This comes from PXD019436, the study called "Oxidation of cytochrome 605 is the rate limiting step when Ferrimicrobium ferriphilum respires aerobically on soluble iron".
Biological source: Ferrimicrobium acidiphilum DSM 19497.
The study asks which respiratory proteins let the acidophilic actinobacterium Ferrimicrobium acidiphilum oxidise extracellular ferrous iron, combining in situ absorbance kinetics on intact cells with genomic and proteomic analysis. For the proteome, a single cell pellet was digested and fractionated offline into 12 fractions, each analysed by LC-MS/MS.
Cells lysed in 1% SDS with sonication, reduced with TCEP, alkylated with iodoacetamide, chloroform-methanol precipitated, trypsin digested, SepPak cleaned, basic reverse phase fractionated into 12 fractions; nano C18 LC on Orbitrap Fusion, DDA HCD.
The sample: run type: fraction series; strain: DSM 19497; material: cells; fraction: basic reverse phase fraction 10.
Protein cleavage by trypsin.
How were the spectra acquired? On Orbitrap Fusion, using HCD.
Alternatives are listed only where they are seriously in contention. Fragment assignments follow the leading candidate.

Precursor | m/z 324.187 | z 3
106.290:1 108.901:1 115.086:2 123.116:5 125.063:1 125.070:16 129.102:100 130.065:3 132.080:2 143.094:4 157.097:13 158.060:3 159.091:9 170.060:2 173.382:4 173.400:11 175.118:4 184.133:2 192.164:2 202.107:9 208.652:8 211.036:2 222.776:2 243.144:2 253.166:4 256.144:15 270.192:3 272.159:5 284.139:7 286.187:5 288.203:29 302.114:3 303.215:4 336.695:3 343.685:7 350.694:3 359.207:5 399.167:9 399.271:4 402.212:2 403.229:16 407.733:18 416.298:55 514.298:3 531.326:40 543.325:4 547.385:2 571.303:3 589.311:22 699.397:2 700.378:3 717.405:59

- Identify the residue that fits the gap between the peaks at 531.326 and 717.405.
  gap=186.079; residue=tryptophan (W); residue mass=186.079

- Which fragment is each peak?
  303.22 y2 +RK; 416.30 y3 +L; 208.65 y3(2+); 531.33 y4 +D; 717.41 y5 +W; 359.21 y5(2+); 407.73 y6(2+) +P; 272.16 y6(3+); 157.10 b2 +GV; 286.19 y2-NH3; 399.27 y3-NH3; 514.30 y4-NH3; 699.40 y5-H2O; 700.38 y5-NH3; 350.69 y5-NH3(2+); 129.10 a2; 256.14 int(PW-CO); 270.19 int(LR); 284.14 int(PW); 302.11 int(WD); 399.17 int(PWD); 571.30 int(WDLR); 159.09 W immonium

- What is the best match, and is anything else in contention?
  {"GVPWDLRK": 0.99}